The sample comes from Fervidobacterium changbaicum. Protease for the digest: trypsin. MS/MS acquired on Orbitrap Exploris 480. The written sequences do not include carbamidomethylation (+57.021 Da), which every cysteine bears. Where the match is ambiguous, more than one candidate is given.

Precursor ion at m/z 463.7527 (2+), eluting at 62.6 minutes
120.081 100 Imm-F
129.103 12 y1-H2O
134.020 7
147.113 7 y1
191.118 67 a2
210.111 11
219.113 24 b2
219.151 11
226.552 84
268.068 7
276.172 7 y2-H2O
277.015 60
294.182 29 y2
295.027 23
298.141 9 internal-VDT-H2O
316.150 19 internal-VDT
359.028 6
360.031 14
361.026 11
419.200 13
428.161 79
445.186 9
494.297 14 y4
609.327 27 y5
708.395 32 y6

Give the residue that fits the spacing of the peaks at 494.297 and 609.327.
The match is aspartate (D): gap 115.030, residue mass 115.027.

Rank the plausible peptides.
* AFVDTVFK (high)

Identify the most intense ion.
m/z 120.081, ion Imm-F, the immonium ion of phenylalanine.

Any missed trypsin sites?
None were missed.